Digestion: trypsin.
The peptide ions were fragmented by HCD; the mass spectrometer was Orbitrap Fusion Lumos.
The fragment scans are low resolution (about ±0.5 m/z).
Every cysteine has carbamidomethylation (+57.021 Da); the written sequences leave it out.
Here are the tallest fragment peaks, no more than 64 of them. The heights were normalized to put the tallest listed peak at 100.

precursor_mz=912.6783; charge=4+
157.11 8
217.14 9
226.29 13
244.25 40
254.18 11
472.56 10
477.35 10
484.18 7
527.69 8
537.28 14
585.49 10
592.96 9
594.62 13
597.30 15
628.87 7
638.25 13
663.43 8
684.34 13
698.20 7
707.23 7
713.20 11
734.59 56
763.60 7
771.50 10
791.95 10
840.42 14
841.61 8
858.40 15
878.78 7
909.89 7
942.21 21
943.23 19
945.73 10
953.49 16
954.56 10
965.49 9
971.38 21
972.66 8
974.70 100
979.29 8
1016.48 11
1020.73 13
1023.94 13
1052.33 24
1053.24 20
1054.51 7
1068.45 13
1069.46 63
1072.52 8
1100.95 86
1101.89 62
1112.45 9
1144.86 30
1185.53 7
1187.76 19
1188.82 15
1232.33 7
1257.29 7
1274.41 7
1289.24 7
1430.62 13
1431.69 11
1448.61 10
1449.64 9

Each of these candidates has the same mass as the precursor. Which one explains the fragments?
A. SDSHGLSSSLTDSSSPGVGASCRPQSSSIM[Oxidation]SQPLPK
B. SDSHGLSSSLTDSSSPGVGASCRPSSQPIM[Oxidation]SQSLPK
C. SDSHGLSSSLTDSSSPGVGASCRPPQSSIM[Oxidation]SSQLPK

Option B. How many b and y ions match? 20 for A, 22 for B and 19 for C.

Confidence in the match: 99%
Ions assigned:
ion	m/z
y2-H2O	226.29
y2	244.25
b5	484.18
b12²⁺	594.62
b6	597.30
b7	684.34
b8	771.50
b9-H2O	840.42
b9-H2O isotope	841.61
b9	858.40
y16²⁺	909.89
y17²⁺	945.73
b10-H2O	953.49
b10-H2O isotope	954.56
b10	971.38
y9	1016.48
y19²⁺	1023.94
y20²⁺	1052.33
b11-H2O	1054.51
b11	1072.52
y21²⁺	1100.95
b13	1274.41
b15	1448.61
b15 isotope	1449.64